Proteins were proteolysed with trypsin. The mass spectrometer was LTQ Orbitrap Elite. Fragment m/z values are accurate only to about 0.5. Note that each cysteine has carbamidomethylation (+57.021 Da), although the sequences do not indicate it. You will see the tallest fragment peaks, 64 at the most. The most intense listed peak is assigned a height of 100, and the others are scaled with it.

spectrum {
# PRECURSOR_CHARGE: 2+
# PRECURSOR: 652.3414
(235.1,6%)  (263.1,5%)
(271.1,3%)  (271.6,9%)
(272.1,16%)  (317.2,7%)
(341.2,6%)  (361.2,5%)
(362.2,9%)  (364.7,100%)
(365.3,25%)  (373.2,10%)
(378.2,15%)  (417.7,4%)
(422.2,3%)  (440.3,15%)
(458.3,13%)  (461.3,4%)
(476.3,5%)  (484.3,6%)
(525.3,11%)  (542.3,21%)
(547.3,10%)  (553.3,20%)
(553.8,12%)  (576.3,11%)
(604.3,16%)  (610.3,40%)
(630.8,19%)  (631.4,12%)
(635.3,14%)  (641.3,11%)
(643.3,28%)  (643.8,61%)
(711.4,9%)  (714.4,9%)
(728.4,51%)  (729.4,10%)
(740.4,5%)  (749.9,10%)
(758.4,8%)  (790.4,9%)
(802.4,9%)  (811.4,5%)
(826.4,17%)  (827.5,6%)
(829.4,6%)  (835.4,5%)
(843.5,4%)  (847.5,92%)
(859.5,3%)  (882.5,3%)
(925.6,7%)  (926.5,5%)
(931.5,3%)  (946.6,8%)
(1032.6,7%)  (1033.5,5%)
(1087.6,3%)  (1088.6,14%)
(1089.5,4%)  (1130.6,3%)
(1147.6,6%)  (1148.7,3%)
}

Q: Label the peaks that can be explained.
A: 272.1 y2 +PR | 542.3 y4 +NR | 728.4 y6 +GE | 364.7 y6 2+ | 843.5 y7 +D | 422.2 y7 2+ | 553.3 y9 2+ +YV | 362.2 b3 +VVY | 461.3 b4 +V | 576.3 b5 +D | 1032.6 b9 | 525.3 y4-NH3 | 711.4 y6-NH3 | 826.4 y7-NH3 | 925.6 y8-NH3 | 1087.6 y9-H2O | 1088.6 y9-NH3 | 859.5 b8-NH3 | 643.3 parent-H2O 2+ | 729.4 y6 isotope | 827.5 y7-NH3 isotope | 926.5 y8-NH3 isotope | 1033.5 b9 isotope | 1089.5 y9-NH3 isotope

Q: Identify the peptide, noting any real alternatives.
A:
* VVYVDGENRPR	almost certain, 99%